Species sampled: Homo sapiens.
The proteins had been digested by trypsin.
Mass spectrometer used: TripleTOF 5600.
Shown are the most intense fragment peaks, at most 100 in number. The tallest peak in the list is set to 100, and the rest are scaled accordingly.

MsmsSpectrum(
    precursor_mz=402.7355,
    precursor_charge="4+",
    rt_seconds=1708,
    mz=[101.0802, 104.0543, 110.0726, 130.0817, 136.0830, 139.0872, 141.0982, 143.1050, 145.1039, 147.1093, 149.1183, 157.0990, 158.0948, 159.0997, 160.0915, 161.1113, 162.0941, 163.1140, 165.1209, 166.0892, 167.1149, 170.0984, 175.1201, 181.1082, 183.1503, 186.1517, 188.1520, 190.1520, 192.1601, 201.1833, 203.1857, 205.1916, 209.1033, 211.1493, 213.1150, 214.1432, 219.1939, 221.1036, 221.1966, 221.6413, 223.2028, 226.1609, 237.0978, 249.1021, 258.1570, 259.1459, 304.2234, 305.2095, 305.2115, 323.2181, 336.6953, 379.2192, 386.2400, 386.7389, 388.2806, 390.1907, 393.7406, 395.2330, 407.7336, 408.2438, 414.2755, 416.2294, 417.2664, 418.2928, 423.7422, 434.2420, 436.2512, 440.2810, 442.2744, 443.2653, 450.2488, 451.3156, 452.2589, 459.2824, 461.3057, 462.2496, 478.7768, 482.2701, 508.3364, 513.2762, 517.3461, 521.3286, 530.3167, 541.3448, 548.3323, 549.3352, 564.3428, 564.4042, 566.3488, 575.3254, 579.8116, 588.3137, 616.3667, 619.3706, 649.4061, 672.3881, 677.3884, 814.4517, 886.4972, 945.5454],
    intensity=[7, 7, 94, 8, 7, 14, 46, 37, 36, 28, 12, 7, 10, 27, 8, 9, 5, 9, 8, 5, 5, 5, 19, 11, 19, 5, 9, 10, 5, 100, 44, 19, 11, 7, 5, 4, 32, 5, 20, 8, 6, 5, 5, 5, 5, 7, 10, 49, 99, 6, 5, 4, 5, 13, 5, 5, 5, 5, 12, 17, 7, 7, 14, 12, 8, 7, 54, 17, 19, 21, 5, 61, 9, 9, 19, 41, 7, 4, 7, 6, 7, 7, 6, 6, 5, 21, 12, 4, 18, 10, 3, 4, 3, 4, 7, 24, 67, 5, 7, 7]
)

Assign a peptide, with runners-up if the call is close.
(itraq8)-MLQHAASNK(itraq8) (95%)

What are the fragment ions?
  104.0543 imm M
  110.0726 imm H
  226.1609 y(1)²⁺
  305.2115 intact tag
  407.7336 b(4)²⁺
  434.2420 b(5)-H2O²⁺
  436.2512 b(1)
  451.3156 y(1)
  513.2762 b(7)-H2O²⁺
  548.3323 y(2)-NH3
  549.3352 b(2)
  649.4061 a(3)
  677.3884 b(3)
  814.4517 b(4)

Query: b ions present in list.
b1, b2, b3 and b4.

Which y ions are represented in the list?
y1.

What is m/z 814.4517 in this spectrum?
m/z 814.4517 is b(4): the first 4 residues (MLQH), charge 1+.

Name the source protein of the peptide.
Ras GTPase-activating-like protein IQGAP1 (IQGAP1, P46940), residues 1231 to 1239.